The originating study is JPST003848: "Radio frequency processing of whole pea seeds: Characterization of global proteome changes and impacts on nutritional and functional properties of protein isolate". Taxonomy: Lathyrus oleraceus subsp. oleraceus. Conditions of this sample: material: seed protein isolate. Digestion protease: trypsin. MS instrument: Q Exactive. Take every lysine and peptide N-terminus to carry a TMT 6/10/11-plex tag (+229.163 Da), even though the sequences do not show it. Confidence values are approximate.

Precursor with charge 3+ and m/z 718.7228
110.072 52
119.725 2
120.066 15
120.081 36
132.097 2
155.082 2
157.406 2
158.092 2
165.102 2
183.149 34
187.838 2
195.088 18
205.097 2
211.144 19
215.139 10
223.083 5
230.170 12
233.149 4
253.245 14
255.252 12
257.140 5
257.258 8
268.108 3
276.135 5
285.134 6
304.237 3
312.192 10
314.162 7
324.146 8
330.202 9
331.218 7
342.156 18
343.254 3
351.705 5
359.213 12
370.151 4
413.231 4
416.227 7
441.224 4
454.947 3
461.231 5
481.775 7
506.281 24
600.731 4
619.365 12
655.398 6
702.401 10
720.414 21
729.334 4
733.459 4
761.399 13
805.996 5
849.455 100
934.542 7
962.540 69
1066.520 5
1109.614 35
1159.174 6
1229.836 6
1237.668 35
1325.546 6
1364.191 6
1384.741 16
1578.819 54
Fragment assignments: y1 +T 120.07, y2 +L 233.15, y3 +P 330.20, b1 +E 359.21, b2 +F 506.28, b3 +L 619.37, b4 +T 720.41, b5 +E 849.46, b6 +L 962.54, b7 +F 1109.61, b8 +Q 1237.67, b9 +F 1384.74, b10²⁺ +H 761.40, b11 +G 1578.82, y2-H2O 215.14, y3-H2O 312.19, b4-H2O 702.40, a1 331.22, a6 934.54, internal-PL-CO 183.15, internal-HG 195.09, internal-GF 205.10, internal-PL 211.14, internal-FH-CO 257.14, internal-FQ 276.14, internal-FH 285.13, internal-FHG 342.16, internal-HGFV 441.22, Imm-H 110.07, Imm-F 120.08, tag ion 230.17
Possible peptides:
1. EFLTELFQFHGFVPLT (high, 99%)
Formula: C103[13C]4H153N20[15N]O26
Precursor mass error: +3.0 ppm
Bond coverage: 14 of 15
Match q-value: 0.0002
Precursor neutral mass: 2153.147 Da
Order not shown by the fragments: F12-V13